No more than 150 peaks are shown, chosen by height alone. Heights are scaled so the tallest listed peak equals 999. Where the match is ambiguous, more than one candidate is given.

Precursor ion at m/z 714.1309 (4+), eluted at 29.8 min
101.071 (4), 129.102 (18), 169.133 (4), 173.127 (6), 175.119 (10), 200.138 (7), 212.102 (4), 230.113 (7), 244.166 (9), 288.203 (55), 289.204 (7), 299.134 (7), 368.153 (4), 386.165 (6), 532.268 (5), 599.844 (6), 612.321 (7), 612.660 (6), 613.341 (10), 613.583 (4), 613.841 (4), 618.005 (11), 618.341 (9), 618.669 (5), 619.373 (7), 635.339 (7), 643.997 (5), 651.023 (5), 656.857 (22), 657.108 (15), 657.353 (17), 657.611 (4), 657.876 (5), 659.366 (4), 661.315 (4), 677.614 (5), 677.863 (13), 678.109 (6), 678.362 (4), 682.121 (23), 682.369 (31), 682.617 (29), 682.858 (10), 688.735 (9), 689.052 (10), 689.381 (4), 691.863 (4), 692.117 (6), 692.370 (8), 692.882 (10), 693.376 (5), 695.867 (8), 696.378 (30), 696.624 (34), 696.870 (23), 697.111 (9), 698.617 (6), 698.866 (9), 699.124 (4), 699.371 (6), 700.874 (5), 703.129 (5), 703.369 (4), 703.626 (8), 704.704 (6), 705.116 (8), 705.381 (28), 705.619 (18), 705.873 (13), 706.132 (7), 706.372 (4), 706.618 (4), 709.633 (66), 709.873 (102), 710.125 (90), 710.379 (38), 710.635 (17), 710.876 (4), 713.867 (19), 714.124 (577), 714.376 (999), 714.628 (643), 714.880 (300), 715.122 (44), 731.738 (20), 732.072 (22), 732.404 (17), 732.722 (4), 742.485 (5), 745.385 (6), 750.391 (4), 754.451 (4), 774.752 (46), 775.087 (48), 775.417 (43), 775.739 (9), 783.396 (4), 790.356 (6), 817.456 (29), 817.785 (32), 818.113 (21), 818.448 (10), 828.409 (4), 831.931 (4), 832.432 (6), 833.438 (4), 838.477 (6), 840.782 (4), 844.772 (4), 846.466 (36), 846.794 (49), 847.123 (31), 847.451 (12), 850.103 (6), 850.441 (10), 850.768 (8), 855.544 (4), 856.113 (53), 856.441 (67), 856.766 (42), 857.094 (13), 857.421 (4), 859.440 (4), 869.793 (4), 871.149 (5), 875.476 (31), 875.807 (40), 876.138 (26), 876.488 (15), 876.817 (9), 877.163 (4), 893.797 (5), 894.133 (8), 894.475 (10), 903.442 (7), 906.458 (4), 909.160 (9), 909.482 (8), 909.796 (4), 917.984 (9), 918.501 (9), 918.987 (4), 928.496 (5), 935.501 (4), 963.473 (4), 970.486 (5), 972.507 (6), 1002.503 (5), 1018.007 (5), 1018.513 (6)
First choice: AGTSSKEELVPVRDGEQAALREIEIR 0.99
PTMs: none
From protein: DNA topoisomerase (Amuc_0898, B2UQJ6)
Taxon: Akkermansia muciniphila
Annotation:
a2 101.071
y1 175.119
b3-18 212.102
b3 230.113
y2 288.203
y2+i 289.204
b4-18 299.134
b5-18 386.165
b6 532.268
y10^2 599.844
y16^3 618.005
y16^3+i 618.341
y17^3 651.023
y23^4 656.857
y23^4+i 657.108
y23^4+2i 657.353
y5 659.366
b7 661.315
b13^2 677.863
b13^2+i 678.362
y24^4 682.121
y24^4+i 682.369
y24^4+2i 682.617
y18^3 688.735
y12^2 692.882
precursor-18^4 709.633
precursor-17^4 709.873
precursor-17^4+i 710.125
precursor-17^4+2i 710.379
precursor-17^4+3i 710.635
y19^3 731.738
y19^3+i 732.072
y19^3+2i 732.404
y13^2 750.391
y20^3 774.752
y20^3+i 775.087
y20^3+2i 775.417
b8 790.356
y21^3 817.456
y21^3+i 817.785
y21^3+2i 818.113
y21^3+3i 818.448
b16^2 828.409
y22^3 846.466
y22^3+i 846.794
y22^3+2i 847.123
y22^3+3i 847.451
b24^3 856.113
b24^3+i 856.441
y23^3 875.476
y23^3+i 875.807
y23^3+2i 876.138
b25^3 893.797
b25^3+i 894.133
b25^3+2i 894.475
b9 903.442
y24^3 909.160
y16-17^2 917.984
b19^2 963.473
b10 1002.503

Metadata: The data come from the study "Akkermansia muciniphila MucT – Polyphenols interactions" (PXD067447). The sample material stems from Akkermansia muciniphila ATCC BAA-835. Sample details: strain: MucT (ATCC BAA-835); material: cells; medium: basal medium; treatment: vehicle control; time: 12 h. The enzyme used for digestion was trypsin. Spectra from Orbitrap Exploris 480, fragmentation method HCD.